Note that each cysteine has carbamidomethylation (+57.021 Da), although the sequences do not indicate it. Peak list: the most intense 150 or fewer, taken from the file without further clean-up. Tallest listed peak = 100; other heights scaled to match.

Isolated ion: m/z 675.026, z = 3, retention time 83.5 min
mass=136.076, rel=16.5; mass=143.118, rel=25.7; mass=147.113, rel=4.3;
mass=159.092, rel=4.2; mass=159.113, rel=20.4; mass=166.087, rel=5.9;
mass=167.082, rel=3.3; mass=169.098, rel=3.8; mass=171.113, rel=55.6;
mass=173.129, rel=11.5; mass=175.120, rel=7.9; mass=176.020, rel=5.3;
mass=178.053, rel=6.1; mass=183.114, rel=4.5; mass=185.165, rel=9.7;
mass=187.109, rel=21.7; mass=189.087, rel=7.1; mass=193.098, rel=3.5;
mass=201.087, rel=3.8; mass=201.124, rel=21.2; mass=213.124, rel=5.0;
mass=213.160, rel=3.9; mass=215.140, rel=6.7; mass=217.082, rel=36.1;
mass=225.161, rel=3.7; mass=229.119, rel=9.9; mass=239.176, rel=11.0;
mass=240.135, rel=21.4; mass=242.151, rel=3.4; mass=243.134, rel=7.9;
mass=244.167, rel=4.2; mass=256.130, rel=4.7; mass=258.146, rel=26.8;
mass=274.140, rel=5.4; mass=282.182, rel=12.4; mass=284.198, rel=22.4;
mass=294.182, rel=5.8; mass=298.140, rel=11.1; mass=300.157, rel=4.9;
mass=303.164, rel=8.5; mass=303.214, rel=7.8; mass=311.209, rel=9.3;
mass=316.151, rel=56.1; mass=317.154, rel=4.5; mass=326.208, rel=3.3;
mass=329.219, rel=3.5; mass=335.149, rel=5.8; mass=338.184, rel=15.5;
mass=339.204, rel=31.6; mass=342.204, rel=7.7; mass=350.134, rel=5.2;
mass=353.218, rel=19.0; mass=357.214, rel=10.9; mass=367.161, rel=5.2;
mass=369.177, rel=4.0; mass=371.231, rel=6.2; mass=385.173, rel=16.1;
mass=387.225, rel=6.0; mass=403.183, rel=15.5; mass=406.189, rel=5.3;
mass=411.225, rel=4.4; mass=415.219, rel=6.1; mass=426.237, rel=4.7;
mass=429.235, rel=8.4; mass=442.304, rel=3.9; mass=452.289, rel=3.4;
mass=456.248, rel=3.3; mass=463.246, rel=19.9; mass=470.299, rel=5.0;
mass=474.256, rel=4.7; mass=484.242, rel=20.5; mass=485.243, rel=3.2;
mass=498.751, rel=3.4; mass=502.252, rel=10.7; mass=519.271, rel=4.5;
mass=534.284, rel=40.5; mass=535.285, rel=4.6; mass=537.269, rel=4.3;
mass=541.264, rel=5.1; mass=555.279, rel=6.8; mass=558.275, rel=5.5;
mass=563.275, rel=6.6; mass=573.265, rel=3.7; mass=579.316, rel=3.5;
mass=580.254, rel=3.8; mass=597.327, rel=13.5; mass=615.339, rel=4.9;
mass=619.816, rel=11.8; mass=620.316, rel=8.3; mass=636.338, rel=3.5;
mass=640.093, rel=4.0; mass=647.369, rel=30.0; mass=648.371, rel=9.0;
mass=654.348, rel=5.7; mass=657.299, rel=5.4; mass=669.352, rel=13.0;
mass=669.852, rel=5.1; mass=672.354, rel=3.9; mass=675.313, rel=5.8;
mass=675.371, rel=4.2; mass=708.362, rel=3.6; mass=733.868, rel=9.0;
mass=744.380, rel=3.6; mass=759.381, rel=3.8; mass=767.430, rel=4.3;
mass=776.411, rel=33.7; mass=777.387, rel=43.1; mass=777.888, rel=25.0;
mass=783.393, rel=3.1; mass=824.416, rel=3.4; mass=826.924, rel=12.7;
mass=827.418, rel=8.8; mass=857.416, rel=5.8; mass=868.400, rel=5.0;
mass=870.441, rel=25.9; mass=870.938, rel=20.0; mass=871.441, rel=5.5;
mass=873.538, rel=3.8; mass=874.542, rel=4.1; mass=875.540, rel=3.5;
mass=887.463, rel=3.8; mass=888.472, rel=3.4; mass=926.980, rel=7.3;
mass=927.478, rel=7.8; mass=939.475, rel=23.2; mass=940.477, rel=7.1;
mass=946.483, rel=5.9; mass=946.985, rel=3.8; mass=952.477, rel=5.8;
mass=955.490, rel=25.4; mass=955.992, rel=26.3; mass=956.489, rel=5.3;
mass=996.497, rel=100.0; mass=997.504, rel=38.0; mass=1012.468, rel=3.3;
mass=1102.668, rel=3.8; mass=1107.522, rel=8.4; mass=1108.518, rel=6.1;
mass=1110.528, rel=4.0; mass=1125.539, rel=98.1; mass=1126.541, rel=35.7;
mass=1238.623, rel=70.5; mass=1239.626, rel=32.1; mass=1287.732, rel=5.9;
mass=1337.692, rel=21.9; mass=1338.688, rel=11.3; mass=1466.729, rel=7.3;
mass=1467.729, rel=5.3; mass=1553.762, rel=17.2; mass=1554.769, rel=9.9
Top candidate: IGLSVSEVIEGYEIACRK
How sure: secure, 99%
Not ruled out: -
PTMs: only the fixed ones
Formula: C88H147N23O29S
Source protein: T-complex protein 1 subunit theta (CCT8, P50990)
Residues: 121-138
Taxon: Homo sapiens
Measured neutral mass: 2022.056 Da
Ions assigned:
996.497 → y8
1125.539 → y9
1238.623 → y10
316.151 → internal VSE
171.113 → b2
777.387 → y13^2+
534.284 → y4
997.504 → y8 M+1
217.082 → internal SE
1126.541 → y9 M+1
776.411 → y6
1239.626 → y10 M+1
647.369 → y5
258.146 → internal GLS
955.992 → y17^2+ M+1
870.441 → y15^2+
143.118 → a2
955.490 → y17^2+
777.888 → y13^2+ M+1
939.475 → y7
284.198 → b3
1337.692 → y11
187.109 → internal SV
240.135 → internal GLS-H2O
201.124 → internal LS
159.113 → internal SV-CO
870.938 → y15^2+ M+1
463.246 → y3
353.218 → b4-H2O
1553.762 → y13
136.076 → Imm-Y
403.183 → internal SVSE
669.352 → y11^2+
826.924 → y14^2+
619.816 → y10^2+
173.129 → internal LS-CO
1338.688 → y11 M+1
298.140 → internal VSE-H2O
357.214 → internal GLSV
229.119 → internal EV
1554.769 → y13 M+1
185.165 → internal VI-CO
648.371 → y5 M+1
733.868 → y12^2+
827.418 → y14^2+ M+1
429.235 → internal SEVI
1107.522 → y9-H2O
620.316 → y10^2+ M+1
243.134 → internal IE
927.478 → y16^2+ M+1
303.214 → y2
342.204 → internal EVI
926.980 → y16^2+
1466.729 → y12
189.087 → internal SE-CO
940.477 → y7 M+1
215.140 → internal IE-CO
563.275 → y9^2+
371.231 → b4
415.219 → internal VSEV
1108.518 → y9-H2O M+1
387.225 → internal LSVS
946.483 → y17-H2O^2+
871.441 → y15^2+ M+2
274.140 → internal SVS
956.489 → y17^2+ M+2
1467.729 → y12 M+1
350.134 → internal EGY
669.852 → y11^2+ M+1
470.299 → b5
300.157 → internal IEG
256.130 → internal SVS-H2O
535.285 → y4 M+1
183.114 → internal LS-H2O
317.154 → internal VSE M+1
767.430 → b8-H2O
147.113 → y1
213.160 → internal VI
442.304 → a5
169.098 → internal SV-H2O
946.985 → y17-H2O^2+ M+1
759.381 → y6-NH3
452.289 → b5-H2O
498.751 → y8^2+

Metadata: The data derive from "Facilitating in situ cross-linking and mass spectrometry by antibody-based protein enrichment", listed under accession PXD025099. Organism of origin: Homo sapiens. The sample: material: cells; treatment: in situ cross-linking with DSS; extract: anti-CCT antibody immunoprecipitation. Protease for the digest: trypsin. Precursors were fragmented using HCD; instrument: Q Exactive HF.